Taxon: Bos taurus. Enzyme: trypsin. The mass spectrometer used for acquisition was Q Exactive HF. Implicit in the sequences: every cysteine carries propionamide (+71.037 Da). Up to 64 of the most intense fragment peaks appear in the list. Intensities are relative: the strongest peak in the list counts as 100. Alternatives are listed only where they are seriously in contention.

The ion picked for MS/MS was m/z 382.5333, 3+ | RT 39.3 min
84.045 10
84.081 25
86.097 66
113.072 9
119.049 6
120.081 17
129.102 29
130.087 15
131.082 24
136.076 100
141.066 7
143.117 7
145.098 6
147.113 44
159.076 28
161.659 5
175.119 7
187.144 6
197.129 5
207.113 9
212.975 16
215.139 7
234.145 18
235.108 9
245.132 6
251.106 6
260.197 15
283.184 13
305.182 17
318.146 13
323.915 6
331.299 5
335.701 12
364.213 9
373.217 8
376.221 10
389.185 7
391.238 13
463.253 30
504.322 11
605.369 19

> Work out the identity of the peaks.
84.081 -> immonium K-NH3, 86.097 -> immonium L/I, 129.102 -> y1-H2O, 130.087 -> y1-NH3, 131.082 -> int. SA-CO, 136.076 -> immonium Y, 141.066 -> int. SA-H2O, 147.113 -> y1, 159.076 -> int. SA, 207.113 -> a2, 234.145 -> y2, 235.108 -> b2, 305.182 -> y3, 318.146 -> b3-H2O, 376.221 -> y4, 389.185 -> b4-H2O, 463.253 -> y5

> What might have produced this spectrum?
YATALYSAASK
Match confidence: 0.99

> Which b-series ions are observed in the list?
b2.